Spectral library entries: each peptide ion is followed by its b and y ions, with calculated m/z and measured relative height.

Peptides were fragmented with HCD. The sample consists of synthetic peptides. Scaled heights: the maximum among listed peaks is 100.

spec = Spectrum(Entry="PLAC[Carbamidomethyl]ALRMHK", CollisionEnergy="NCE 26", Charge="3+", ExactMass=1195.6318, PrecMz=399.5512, masses=np.array([147.113, 211.144, 282.181, 284.172, 378.221, 391.721, 415.212, 458.236, 493.755, 525.770, 550.297, 755.435, 913.475, 915.465]), heights=np.array([19, 18, 3, 4, 3, 6, 4, 15, 100, 9, 97, 8, 3, 2]), label=["y1", "b2", "b3", "y2", "y6²⁺", "b7²⁺", "y3", "y7²⁺", "y8²⁺", "b9²⁺", "y9²⁺", "y6", "b8", "y7"])

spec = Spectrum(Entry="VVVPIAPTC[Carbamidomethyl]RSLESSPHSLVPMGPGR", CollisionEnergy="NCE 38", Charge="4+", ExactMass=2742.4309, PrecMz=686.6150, masses=np.array([175.119, 199.144, 298.213, 307.658, 329.193, 386.215, 517.255, 525.779, 574.306, 614.308, 656.324, 713.376, 722.358, 746.037, 755.408, 783.732, 816.083, 826.460, 913.492, 1050.551, 1083.033, 1118.552, 1147.604, 1175.094, 1321.668]), heights=np.array([10, 89, 16, 4, 3, 8, 6, 3, 6, 100, 3, 22, 5, 7, 3, 2, 5, 14, 29, 6, 11, 13, 4, 3, 2]), label=["y1", "b2", "b3", "y6²⁺", "y3", "y4", "y5", "y10²⁺", "y11²⁺", "y6", "y18³⁺", "y7", "y20³⁺", "y21³⁺", "b14²⁺", "y22³⁺", "y23³⁺", "y8", "y9", "y10", "y20²⁺", "y21²⁺", "y11", "y22²⁺", "y13"])

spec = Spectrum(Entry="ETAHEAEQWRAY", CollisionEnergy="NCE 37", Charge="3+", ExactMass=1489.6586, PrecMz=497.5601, masses=np.array([182.081, 253.118, 320.140, 409.219, 439.194, 568.236, 595.299, 639.273, 723.357, 768.316, 852.400, 923.437, 1052.480]), heights=np.array([23, 5, 12, 41, 10, 9, 100, 5, 40, 6, 6, 12, 12]), label=["y1", "y2", "b6²⁺", "y3", "b4", "b5", "y4", "b6", "y5", "b7", "y6", "y7", "y8"])

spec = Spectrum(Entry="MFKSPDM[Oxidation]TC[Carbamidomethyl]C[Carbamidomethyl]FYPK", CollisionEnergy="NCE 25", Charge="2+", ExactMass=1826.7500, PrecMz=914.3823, masses=np.array([244.166, 279.116, 407.211, 494.243, 706.323, 711.271, 711.280, 775.328, 848.862, 874.359, 1122.442, 1334.521, 1421.536, 1421.553, 1584.599]), heights=np.array([62, 13, 28, 56, 9, 10, 10, 71, 13, 11, 18, 100, 75, 75, 26]), label=["y2", "b2", "b3", "b4", "b6", "b11²⁺", "y11²⁺", "y12²⁺", "y13²⁺", "y6", "y8", "y10", "b11", "y11", "b12"])

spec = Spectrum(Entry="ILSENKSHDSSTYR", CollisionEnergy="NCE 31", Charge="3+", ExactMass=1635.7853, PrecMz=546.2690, masses=np.array([175.119, 227.175, 314.207, 338.182, 433.194, 439.230, 455.243, 476.710, 512.757, 526.262, 540.757, 597.779, 613.294, 662.300, 705.816, 728.321, 762.358, 772.420, 865.380, 952.412, 1080.507, 1194.550]), heights=np.array([2, 10, 1, 1, 1, 1, 1, 1, 1, 2, 5, 12, 11, 6, 100, 9, 33, 1, 9, 15, 1, 1]), label=["y1", "b2", "b3", "y2", "y7²⁺", "y3", "b8²⁺", "y8²⁺", "b9²⁺", "y4", "y9²⁺", "y10²⁺", "y5", "y11²⁺", "y12²⁺", "y6", "y13²⁺", "b7", "y7", "y8", "y9", "y10"])

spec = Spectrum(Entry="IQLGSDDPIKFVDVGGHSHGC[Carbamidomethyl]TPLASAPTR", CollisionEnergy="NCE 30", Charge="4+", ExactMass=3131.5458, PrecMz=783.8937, masses=np.array([175.119, 242.150, 355.234, 373.219, 406.735, 531.289, 602.326, 607.824, 634.314, 677.830, 687.345, 689.334, 715.410, 729.341, 732.032, 746.360, 774.870, 802.078, 803.381, 812.462, 821.428, 840.420, 844.416, 852.915, 878.763, 907.773, 910.429, 913.510, 926.780, 959.963, 964.475, 1007.161, 1033.497, 1097.545, 1130.562, 1202.613]), heights=np.array([5, 62, 8, 5, 7, 8, 10, 2, 7, 3, 2, 2, 3, 3, 3, 8, 11, 13, 12, 11, 2, 6, 2, 17, 3, 5, 19, 4, 42, 5, 100, 7, 14, 8, 5, 4]), label=["y1", "b2", "b3", "y3", "y8²⁺", "y5", "y6", "b11²⁺", "y12²⁺", "y13²⁺", "b20³⁺", "y20³⁺", "y7", "b7", "y21³⁺", "y14²⁺", "y15²⁺", "y23³⁺", "y16²⁺", "y8", "b16²⁺", "y24³⁺", "b24³⁺", "y17²⁺", "y25³⁺", "y26³⁺", "y18²⁺", "y9", "y27³⁺", "y19²⁺", "y28³⁺", "y29³⁺", "y20²⁺", "y21²⁺", "y11", "y23²⁺"])